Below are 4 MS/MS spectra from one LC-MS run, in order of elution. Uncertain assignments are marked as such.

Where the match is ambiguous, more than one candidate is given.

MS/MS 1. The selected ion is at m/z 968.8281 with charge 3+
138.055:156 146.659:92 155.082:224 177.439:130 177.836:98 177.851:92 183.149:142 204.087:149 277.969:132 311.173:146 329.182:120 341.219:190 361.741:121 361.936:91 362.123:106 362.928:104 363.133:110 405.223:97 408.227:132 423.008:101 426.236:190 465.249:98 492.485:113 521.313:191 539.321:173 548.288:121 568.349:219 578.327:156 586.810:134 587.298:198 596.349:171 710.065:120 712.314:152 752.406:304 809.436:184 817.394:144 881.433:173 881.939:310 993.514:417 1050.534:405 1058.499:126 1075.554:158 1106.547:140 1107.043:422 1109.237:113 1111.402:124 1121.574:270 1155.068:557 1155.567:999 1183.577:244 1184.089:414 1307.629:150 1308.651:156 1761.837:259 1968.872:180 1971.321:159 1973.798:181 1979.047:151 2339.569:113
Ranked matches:
  GLTGPIGPPGPAGAPGDK(+57.02)GEAGPSGPPGPTGAR (35%)
Fragment matches:
155.082	internal GP
311.173	b4-H2O
329.182	b4
405.223	y9^2+
408.227	b5-H2O
426.236	b5
521.313	b6-H2O
539.321	b6
568.349	a7
578.327	b7-H2O
596.349	b7
752.406	y8
809.436	y9
881.433	y19^2+
881.939	y19^2+ 13C
993.514	y11
1050.534	y12
1106.547	y25^2+
1121.574	y13
1155.068	y26^2+
1155.567	y26^2+ 13C
1183.577	y27^2+
1307.629	y15
1308.651	y30-NH3^2+
1761.837	y19

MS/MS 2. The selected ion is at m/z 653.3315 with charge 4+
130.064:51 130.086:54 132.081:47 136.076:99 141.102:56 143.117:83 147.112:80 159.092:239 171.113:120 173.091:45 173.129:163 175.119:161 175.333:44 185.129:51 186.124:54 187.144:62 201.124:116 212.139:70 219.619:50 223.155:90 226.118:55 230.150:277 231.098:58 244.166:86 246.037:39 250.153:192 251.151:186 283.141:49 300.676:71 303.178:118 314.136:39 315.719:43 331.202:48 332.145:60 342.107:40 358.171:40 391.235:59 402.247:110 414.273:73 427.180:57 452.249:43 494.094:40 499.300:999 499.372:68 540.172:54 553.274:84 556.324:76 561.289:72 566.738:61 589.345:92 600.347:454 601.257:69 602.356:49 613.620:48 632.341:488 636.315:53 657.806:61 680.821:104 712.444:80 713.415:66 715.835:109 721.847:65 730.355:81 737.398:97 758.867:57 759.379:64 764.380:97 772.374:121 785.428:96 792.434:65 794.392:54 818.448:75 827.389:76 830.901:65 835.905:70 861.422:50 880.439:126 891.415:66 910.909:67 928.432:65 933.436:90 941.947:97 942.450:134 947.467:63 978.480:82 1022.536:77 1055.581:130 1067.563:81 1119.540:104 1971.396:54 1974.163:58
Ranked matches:
  TKTETITGFQVDAIPANGQTPVQR and a potassium ion in place of a proton (+37.956 Da), position not fixed by the fragments (90%)
Protein match: Fibronectin (Fn1, P11276)
Fragment matches:
175.119	y1
212.139	b2-H2O
230.150	b2
250.153	y4^2+
283.141	internal PAN
300.676	y5^2+
303.178	y2
314.136	internal TET-H2O
331.202	b3
332.145	internal TET
402.247	y3
499.300	y4
561.289	b5
600.347	y5
715.835	b13^2+
772.374	b14^2+
785.428	y7
933.436	b18-NH3^2+
941.947	b18^2+
942.450	b18^2+ 13C
1067.563	y10

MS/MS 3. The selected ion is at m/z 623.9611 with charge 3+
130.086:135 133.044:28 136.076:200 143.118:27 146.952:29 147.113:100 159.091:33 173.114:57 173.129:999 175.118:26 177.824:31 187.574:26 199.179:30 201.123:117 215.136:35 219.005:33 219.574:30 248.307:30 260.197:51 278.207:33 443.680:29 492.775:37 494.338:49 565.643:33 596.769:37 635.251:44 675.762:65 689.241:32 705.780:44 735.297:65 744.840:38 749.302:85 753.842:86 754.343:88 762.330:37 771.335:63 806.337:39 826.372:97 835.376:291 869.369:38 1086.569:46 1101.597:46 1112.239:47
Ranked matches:
  SIYGEKFEDENFILK with a calcium ion in place of two protons (+37.947 Da) (unlocalised) (90%)
Protein match: Peptidyl-prolyl cis-trans isomerase A (Ppia, P17742)
Fragment matches:
130.086	y1-NH3
136.076	imm Y
147.113	y1
173.129	a2
201.123	b2
260.197	y2
596.769	y9^2+
675.762	b11^2+
744.840	y12-H2O^2+
749.302	b12^2+
753.842	y12^2+
754.343	y12^2+ 13C
826.372	y13-H2O^2+
835.376	y13^2+

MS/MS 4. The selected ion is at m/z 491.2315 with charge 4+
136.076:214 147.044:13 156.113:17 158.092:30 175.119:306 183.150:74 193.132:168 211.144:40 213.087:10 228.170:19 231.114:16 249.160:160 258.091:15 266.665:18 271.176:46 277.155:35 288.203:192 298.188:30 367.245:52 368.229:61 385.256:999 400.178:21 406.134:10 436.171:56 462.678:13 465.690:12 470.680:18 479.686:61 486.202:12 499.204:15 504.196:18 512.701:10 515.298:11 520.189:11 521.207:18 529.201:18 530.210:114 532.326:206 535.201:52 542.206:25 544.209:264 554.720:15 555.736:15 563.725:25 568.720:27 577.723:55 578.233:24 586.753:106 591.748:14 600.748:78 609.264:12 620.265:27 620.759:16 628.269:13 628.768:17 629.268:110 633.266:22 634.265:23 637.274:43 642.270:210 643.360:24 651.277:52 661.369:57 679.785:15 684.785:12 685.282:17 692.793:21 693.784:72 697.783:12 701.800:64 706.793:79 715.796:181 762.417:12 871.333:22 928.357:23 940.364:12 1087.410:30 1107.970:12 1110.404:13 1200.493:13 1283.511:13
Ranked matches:
  YIAPC(+57.02)LDSELTEFPLR with a calcium ion in place of two protons (+37.947 Da); the site is not settled (90%)
Protein match: SPARC (Sparc, P07214)
Fragment matches:
136.076	imm Y
158.092	y1-NH3
175.119	y1
183.150	internal PL-CO
193.132	y3^2+
211.144	internal PL
249.160	a2
258.091	internal PC(+57.02)
266.665	y4^2+
271.176	y2-NH3
277.155	b2
288.203	y2
367.245	y3-H2O
368.229	y3-NH3
385.256	y3
515.298	y4-NH3
532.326	y4
643.360	y5-H2O
661.369	y5
762.417	y6
871.333	b7
940.364	b8-H2O
1087.410	b9
1200.493	b10

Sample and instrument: Species of origin: Mus musculus. The peptides come from proteins digested with trypsin. Fragmentation by HCD; spectra measured on Q Exactive.